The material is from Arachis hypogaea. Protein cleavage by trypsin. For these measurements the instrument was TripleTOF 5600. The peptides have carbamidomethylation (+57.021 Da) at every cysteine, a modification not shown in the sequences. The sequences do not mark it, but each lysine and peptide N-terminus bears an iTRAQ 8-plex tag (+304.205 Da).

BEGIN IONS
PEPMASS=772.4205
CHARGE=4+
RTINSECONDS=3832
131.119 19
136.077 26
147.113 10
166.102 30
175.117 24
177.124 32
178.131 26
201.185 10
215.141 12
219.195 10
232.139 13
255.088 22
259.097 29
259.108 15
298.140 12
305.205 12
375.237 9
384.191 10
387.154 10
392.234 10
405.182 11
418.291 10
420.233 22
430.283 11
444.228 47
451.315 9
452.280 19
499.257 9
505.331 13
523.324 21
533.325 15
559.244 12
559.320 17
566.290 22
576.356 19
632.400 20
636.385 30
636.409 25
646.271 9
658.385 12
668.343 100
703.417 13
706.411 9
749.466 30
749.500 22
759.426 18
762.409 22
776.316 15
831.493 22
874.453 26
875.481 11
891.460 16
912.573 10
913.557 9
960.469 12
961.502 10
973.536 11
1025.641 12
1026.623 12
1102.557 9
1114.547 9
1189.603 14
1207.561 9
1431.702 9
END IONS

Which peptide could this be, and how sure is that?
FAILYLISSETINQSEVDTVEAALR
Posterior probability: 99%

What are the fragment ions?
immonium Y (136.077); y1 (175.117); y4 (430.283); b1 (452.280); b2 (523.324); y5 (559.320); b3 (636.409); y6 (658.385); b4 (749.500); y7 (759.426); y8 (874.453); y9 (973.536); b6 (1025.641); y10 (1102.557); y11 (1189.603); y13 (1431.702)

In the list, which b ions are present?
b1, b2, b3, b4 and b6.

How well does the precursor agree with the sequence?
The expected m/z is 772.4195, making the error +1.3 ppm.